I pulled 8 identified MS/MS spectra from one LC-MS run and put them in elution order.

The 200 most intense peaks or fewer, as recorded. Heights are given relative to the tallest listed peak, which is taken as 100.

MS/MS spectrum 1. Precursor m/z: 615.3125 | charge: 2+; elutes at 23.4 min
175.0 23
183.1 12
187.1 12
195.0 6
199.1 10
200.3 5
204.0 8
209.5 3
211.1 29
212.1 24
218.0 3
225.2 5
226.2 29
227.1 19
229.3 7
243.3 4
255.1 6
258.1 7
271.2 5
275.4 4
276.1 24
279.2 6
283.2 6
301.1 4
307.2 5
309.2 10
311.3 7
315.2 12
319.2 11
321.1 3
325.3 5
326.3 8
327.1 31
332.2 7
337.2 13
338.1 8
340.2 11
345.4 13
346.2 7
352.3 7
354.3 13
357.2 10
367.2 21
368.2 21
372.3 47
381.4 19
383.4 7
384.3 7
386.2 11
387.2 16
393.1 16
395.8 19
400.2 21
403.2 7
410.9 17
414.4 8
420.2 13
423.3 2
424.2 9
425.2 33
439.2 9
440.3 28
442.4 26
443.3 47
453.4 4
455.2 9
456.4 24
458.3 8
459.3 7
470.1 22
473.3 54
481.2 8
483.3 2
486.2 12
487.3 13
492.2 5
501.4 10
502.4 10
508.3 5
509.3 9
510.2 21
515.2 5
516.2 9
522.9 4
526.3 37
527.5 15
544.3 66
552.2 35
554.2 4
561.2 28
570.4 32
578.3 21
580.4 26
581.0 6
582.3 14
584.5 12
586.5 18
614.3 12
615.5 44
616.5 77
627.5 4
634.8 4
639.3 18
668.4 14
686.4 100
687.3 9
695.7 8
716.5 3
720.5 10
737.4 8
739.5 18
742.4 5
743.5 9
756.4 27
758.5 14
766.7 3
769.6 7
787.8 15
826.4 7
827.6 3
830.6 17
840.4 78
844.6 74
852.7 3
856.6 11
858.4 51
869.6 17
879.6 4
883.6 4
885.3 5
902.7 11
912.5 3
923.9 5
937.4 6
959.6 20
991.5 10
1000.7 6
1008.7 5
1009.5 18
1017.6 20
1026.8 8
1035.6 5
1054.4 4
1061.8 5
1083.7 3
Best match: AAAGDSAAATAPAGK [99%]
Formula: C50H84N16O20
From protein: Elongation of fatty acids protein (CGC20_38610, A0A3Q8IIA9)
Location: 267-281
Taxon: Leishmania donovani
Assignments: 187.1 is y2-NH3, 271.2 is b4, 275.4 is y3, 372.3 is y4, 386.2 is b5, 425.2 is y5-H2O, 443.3 is y5, 455.2 is b6-H2O, 473.3 is b6, 526.3 is b7-H2O, 544.3 is y6 or b7, 668.4 is b9-H2O or y8-H2O, 686.4 is y8, 687.3 is y8 iso1, 739.5 is y9-H2O, 840.4 is b11-H2O, 844.6 is y10, 858.4 is b11, 937.4 is b12-H2O, 959.6 is y11, 1083.7 is b14

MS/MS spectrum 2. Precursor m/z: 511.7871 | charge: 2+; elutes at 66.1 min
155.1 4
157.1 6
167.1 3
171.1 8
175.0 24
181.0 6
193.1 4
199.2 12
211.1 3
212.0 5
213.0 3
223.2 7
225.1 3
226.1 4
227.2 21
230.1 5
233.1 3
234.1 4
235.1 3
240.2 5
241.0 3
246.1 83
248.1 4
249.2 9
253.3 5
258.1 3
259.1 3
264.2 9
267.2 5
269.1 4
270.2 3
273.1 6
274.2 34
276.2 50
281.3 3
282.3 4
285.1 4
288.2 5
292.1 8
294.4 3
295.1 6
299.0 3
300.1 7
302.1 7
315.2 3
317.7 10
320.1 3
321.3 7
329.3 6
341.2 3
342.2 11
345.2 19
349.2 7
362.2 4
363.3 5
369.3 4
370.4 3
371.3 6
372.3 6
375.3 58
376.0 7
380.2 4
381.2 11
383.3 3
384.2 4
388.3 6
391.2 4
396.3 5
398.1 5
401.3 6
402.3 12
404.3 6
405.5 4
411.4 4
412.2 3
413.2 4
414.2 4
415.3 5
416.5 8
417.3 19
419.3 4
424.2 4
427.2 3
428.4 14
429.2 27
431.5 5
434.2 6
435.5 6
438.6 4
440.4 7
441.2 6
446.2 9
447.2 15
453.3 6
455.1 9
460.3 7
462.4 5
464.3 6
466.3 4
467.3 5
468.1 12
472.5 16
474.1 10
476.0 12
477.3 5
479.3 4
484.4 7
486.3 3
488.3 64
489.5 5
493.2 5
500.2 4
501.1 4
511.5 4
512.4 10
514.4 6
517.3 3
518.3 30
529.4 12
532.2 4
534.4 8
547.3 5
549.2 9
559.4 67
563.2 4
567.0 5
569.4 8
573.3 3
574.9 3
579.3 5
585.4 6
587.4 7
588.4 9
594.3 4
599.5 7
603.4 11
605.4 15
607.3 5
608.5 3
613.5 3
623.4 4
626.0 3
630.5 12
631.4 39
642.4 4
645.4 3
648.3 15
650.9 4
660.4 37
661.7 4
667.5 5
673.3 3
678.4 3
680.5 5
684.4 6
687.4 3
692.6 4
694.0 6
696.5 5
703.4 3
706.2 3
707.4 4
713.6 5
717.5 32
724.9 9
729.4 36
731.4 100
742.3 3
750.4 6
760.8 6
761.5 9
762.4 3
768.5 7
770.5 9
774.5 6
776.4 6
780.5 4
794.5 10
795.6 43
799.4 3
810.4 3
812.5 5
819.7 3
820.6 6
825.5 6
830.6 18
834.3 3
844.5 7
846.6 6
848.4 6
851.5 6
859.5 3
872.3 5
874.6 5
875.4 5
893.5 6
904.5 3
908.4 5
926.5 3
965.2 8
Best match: QYATALVTR [99%]
Formula: C45H75N13O14
Assignments: 175.0 is y1, 264.2 is a2, 274.2 is b2-H2O, 276.2 is y2, 345.2 is b3-H2O, 375.3 is y3, 446.2 is b4-H2O, 447.2 is b4-NH3, 464.3 is b4, 488.3 is y4, 489.5 is y4 iso1, 518.3 is b5-NH3, 559.4 is y5, 631.4 is b6-NH3, 648.3 is b6, 660.4 is y6, 729.4 is b7-H2O, 731.4 is y7, 848.4 is b8

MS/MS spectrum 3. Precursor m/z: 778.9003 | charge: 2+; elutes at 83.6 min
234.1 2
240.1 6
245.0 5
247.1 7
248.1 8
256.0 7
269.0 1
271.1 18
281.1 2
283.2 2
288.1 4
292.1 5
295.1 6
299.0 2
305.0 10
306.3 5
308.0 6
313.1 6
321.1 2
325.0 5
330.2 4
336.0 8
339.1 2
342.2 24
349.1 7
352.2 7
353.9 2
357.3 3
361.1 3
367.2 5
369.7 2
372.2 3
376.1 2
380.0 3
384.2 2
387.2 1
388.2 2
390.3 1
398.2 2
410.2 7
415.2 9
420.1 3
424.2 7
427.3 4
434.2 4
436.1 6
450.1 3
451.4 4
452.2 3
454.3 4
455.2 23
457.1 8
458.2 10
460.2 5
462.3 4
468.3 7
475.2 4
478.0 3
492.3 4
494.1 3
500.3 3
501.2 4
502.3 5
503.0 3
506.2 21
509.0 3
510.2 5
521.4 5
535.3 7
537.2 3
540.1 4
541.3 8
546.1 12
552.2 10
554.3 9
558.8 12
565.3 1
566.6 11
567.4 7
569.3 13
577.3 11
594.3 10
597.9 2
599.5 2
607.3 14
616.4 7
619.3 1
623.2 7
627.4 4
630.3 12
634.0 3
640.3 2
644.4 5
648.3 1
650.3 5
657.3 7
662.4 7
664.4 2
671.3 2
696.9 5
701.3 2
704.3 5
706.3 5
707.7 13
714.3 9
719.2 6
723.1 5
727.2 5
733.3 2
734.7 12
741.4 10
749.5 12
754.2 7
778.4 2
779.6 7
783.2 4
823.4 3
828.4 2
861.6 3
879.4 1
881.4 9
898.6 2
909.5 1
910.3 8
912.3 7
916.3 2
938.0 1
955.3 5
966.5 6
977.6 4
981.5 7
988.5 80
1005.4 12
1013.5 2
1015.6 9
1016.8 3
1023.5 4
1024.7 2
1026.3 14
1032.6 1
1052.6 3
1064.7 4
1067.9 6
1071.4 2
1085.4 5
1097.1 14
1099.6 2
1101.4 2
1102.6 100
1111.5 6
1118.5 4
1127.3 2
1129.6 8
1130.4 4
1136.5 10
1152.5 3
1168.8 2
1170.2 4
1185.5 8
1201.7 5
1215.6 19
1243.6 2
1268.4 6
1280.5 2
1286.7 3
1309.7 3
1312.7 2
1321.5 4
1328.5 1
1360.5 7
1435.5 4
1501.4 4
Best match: AAQAINPNAEATVMR [99%]
Formula: C64H109N21O22S
Assignments: 271.1 is b3, 288.1 is y2-H2O, 342.2 is b4, 427.3 is a5, 455.2 is b5, 506.2 is y4, 541.3 is a6, 552.2 is b6-NH3, 569.3 is b6, 577.3 is y5, 648.3 is b7-H2O, 706.3 is y6, 988.5 is y9, 1102.6 is y10, 1152.5 is b12, 1215.6 is y11, 1286.7 is y12

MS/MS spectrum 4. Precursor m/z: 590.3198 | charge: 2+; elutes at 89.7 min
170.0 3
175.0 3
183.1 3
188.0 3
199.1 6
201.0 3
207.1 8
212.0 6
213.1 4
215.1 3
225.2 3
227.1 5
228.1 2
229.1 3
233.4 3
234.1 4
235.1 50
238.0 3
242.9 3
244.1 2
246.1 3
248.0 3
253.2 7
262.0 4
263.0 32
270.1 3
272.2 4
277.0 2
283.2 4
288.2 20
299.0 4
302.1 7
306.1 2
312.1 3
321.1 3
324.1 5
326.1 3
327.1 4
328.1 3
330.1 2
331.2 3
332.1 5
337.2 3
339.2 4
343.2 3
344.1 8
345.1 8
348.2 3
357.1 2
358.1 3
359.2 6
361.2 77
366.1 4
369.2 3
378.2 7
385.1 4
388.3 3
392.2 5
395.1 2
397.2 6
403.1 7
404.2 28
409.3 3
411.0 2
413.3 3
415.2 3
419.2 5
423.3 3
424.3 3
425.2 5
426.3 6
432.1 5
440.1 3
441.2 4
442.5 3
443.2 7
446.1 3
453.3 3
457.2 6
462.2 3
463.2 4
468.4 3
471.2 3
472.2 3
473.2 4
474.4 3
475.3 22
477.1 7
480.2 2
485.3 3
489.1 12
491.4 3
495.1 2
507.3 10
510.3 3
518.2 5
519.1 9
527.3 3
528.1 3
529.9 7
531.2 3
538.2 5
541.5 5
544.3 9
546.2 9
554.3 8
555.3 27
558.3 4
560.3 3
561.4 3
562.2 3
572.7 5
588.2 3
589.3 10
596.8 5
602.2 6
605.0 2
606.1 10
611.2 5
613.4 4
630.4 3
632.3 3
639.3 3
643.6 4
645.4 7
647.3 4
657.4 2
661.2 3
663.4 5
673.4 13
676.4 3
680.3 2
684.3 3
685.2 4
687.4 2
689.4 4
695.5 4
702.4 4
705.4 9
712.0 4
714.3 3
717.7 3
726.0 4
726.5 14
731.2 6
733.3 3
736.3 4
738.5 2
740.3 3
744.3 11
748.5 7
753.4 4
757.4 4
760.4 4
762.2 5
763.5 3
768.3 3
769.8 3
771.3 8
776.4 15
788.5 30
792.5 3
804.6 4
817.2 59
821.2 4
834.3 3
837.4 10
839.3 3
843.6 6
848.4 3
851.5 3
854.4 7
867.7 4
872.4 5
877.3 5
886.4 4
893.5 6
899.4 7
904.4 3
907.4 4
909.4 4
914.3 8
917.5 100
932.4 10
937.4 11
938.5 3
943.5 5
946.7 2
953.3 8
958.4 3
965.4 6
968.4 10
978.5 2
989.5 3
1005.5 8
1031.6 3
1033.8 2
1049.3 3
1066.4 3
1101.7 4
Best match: YVEDVVAGVTK [99%]
Formula: C53H86N12O18
From protein: Amidohydrolase family protein (CGC20_3570, A0A504X048)
Location: 285-295
Taxon: Leishmania donovani
Assignments: 235.1 is a2, 263.0 is b2, 288.2 is y6++, 392.2 is b3, 404.2 is y4, 475.3 is y5, 489.1 is b4-H2O, 507.3 is b4, 588.2 is b5-H2O, 606.1 is b5, 673.4 is y7, 687.4 is b6-H2O, 705.4 is b6, 776.4 is b7, 788.5 is y8, 917.5 is y9, 932.4 is b9

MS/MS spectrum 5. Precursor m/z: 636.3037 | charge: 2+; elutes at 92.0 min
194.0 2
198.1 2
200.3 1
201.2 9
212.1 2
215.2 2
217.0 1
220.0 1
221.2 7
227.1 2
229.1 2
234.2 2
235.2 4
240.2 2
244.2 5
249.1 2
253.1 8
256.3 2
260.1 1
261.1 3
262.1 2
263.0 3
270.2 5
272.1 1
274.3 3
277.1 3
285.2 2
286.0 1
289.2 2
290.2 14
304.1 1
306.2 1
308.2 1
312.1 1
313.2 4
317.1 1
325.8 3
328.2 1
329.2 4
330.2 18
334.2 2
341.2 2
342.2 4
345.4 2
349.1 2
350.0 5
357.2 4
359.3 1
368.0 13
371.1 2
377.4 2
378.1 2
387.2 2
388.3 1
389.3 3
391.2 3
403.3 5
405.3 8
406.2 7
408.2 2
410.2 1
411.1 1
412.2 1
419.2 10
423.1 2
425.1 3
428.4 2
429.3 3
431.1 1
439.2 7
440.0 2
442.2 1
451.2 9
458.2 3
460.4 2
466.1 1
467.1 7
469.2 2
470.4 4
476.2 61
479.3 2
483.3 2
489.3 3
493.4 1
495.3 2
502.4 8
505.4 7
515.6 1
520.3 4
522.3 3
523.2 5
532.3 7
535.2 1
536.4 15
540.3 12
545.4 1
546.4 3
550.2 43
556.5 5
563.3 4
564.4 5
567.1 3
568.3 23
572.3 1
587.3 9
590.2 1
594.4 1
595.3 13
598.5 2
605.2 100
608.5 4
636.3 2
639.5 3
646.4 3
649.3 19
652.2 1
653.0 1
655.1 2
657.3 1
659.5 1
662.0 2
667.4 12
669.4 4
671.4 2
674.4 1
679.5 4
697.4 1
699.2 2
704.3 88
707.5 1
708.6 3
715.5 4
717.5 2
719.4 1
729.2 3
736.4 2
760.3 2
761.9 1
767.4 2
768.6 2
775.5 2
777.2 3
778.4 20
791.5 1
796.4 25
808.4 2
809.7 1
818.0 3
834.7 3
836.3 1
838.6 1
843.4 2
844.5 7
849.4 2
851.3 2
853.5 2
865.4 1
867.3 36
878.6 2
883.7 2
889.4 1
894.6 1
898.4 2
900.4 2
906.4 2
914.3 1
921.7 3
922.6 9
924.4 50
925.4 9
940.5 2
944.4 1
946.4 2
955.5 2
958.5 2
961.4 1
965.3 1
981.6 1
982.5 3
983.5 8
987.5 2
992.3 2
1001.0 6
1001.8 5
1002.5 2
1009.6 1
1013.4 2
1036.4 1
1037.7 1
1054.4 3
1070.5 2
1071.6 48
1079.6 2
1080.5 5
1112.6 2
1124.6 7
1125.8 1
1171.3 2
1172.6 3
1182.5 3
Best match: VTFGYVEGEDR [99%]
Formula: C56H82N14O20
Assignments: 201.2 is b2, 290.2 is y2, 330.2 is b3-H2O, 405.3 is b4, 419.2 is y3, 458.2 is y4-H2O, 476.2 is y4, 536.4 is y9++, 540.3 is a5, 550.2 is b5-H2O, 568.3 is b5, 587.3 is y5-H2O or y10++, 605.2 is y5, 649.3 is b6-H2O, 667.4 is b6, 704.3 is y6, 778.4 is b7-H2O, 796.4 is b7, 849.4 is y7-H2O, 853.5 is b8, 867.3 is y7, 906.4 is y8-H2O, 924.4 is y8, 925.4 is y8 iso1, 982.5 is b9, 1071.6 is y9, 1172.6 is y10

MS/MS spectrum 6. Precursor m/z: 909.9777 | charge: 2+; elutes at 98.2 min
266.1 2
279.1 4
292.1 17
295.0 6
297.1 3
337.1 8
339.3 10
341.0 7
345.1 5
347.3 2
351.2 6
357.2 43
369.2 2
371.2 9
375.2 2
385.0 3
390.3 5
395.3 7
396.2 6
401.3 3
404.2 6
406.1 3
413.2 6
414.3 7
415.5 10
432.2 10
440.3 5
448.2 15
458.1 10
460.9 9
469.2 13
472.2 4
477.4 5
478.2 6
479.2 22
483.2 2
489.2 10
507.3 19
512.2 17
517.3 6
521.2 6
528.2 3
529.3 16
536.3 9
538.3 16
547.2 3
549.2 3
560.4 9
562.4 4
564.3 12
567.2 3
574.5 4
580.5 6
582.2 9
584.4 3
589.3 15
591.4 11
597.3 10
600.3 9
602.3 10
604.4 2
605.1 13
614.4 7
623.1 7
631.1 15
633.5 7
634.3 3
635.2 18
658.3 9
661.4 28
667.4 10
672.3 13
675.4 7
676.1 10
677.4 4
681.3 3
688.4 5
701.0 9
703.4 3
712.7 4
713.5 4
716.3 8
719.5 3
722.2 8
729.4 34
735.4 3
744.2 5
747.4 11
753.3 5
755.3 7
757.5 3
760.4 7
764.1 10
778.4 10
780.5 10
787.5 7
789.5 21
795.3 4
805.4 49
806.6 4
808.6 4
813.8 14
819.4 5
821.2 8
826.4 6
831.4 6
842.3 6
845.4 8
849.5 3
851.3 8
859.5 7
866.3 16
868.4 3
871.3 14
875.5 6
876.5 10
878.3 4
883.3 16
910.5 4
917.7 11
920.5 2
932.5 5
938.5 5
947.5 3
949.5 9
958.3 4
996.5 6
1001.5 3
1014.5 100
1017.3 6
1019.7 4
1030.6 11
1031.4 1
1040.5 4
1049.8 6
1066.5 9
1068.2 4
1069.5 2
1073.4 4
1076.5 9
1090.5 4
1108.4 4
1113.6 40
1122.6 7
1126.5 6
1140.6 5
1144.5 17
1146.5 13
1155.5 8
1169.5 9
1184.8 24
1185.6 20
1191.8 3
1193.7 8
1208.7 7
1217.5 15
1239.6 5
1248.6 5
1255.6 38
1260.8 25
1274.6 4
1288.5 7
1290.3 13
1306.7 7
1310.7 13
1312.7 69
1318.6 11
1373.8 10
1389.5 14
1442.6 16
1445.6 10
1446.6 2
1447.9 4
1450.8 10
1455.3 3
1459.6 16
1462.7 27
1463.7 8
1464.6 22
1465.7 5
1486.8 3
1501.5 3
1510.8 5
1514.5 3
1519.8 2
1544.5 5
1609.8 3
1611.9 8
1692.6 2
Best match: GSPQHGAAVIGDTVGDPLK [99%]
Formula: C78H127N23O27
Assignments: 357.2 is y3, 472.2 is y4, 479.2 is a5, 489.2 is b5-H2O, 507.3 is b5, 512.2 is y5-NH3, 529.3 is y5, 536.3 is a6, 547.2 is b6-NH3, 564.3 is b6, 635.2 is b7, 688.4 is b8-H2O, 729.4 is y7, 780.5 is b17++ or y16-H2O++, 787.5 is b9-H2O, 789.5 is y16++, 805.4 is b9, 806.6 is b9 iso1, 996.5 is y10-H2O, 1014.5 is y10, 1090.5 is b12, 1113.6 is y11, 1255.6 is y13, 1312.7 is y14, 1445.6 is b16-NH3, 1446.6 is b16-NH3 iso1, 1462.7 is b16, 1463.7 is b16 iso1

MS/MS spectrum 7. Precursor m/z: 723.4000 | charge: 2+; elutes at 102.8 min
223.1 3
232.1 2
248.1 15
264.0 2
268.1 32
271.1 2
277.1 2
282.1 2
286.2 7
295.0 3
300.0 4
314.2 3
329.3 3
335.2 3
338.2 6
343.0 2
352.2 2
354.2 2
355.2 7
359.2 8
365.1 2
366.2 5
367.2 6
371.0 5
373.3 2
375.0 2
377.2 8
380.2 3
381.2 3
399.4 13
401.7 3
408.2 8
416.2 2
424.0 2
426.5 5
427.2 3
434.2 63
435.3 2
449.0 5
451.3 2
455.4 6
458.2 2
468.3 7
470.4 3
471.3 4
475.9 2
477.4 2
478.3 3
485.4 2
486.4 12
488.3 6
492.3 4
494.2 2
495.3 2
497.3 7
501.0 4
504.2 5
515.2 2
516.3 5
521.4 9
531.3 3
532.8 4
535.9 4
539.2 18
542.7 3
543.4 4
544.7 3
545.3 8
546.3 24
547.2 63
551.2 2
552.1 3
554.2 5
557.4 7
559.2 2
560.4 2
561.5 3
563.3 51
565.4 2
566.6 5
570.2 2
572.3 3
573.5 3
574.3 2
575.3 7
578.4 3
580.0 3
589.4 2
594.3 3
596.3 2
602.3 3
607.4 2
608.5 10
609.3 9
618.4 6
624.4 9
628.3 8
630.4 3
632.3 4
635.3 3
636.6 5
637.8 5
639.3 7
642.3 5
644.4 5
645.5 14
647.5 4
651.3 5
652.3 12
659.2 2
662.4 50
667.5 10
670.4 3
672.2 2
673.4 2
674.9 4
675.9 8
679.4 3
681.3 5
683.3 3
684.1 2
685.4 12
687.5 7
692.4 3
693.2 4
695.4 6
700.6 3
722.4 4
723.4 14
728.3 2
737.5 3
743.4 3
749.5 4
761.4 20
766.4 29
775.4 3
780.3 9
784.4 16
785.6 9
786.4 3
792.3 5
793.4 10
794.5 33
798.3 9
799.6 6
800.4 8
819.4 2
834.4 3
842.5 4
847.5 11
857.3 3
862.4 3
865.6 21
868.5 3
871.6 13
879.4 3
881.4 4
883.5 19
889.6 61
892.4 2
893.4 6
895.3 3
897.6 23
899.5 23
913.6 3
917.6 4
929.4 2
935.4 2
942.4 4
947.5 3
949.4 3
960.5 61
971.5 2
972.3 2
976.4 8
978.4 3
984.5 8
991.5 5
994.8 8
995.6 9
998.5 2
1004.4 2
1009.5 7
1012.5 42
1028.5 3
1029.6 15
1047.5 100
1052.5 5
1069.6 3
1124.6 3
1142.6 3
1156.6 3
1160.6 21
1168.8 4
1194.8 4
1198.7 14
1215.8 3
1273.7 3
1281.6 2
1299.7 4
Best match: ATILSAQVVEGETK [99%]
Formula: C62H108N16O23
Assignments: 248.1 is y2, 268.1 is b3-H2O, 286.2 is b3, 359.2 is y3-H2O, 377.2 is y3, 399.4 is b4, 416.2 is y4-H2O, 434.2 is y4, 435.3 is y4 iso1, 468.3 is b5-H2O, 486.4 is b5, 539.2 is b6-H2O, 545.3 is y5-H2O, 546.3 is y5-NH3, 557.4 is b6, 563.3 is y5, 644.4 is y6-H2O, 662.4 is y6, 667.5 is b7-H2O, 685.4 is b7, 743.4 is y7-H2O, 761.4 is y7, 766.4 is b8-H2O, 784.4 is b8, 785.6 is b8 iso1, 865.6 is b9-H2O, 883.5 is b9, 889.6 is y8, 960.5 is y9, 995.6 is b10-NH3, 1012.5 is b10, 1029.6 is y10-H2O, 1047.5 is y10, 1069.6 is b11, 1142.6 is y11-H2O, 1160.6 is y11, 1198.7 is b12, 1273.7 is y12, 1281.6 is b13-H2O, 1299.7 is b13

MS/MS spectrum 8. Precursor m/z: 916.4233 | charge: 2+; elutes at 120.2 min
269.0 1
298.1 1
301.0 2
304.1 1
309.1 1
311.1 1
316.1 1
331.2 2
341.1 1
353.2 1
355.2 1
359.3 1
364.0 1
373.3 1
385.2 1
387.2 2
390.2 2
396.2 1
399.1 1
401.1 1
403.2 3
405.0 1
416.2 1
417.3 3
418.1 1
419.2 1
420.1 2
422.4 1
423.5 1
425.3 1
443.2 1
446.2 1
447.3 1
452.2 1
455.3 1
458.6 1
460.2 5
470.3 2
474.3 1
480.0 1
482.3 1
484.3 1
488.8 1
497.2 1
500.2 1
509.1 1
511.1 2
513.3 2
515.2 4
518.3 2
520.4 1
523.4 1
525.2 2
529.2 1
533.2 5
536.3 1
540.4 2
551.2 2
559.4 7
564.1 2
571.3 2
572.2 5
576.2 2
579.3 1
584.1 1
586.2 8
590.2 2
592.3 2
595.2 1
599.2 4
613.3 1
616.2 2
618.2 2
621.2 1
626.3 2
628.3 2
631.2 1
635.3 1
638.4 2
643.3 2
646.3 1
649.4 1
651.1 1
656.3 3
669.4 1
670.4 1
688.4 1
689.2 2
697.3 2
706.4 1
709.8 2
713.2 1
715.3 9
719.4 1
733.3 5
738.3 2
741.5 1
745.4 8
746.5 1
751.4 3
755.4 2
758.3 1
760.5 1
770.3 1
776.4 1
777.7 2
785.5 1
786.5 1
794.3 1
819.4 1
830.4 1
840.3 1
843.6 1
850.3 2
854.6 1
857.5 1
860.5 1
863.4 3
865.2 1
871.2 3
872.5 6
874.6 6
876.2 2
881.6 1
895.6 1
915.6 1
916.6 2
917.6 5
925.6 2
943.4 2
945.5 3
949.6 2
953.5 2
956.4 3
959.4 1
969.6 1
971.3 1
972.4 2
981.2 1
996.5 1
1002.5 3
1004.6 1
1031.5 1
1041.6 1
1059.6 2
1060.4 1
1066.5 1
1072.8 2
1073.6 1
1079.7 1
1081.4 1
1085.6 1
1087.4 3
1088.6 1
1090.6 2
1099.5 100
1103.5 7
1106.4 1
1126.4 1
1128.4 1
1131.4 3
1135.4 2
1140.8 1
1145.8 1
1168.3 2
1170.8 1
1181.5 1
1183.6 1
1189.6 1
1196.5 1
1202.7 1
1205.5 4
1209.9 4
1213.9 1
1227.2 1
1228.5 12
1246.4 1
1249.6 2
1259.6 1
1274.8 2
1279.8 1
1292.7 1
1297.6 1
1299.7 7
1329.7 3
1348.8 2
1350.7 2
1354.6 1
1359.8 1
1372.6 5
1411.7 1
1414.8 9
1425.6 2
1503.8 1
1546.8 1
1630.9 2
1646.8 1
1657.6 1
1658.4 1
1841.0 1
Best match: SC[+57.0215]GIDAEPGAEGEVWVR [99%]
Formula: C77H118N22O28S
Assignments: 460.2 is y3, 515.2 is b5-H2O, 533.2 is b5, 559.4 is y4, 586.2 is b6-H2O, 715.3 is b7-H2O, 733.3 is b7, 745.4 is y6, 746.5 is y6 iso1, 874.6 is y7, 945.5 is y8, 1002.5 is y9, 1087.4 is b11, 1088.6 is b11 iso1, 1099.5 is y10, 1228.5 is y11, 1299.7 is y12, 1372.6 is b14, 1414.8 is y13

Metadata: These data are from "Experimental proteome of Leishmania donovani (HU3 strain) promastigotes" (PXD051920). The sample originates from Leishmania donovani. Sample conditions: strain: HU3; material: promastigote cells; time: mid-logarithmic growth phase; medium: RPMI with 10% fetal bovine serum and hemin. Enzyme used for proteolysis: trypsin. Spectra were acquired on LTQ Orbitrap Velos. The fragment scans are low resolution (about ±0.5 m/z).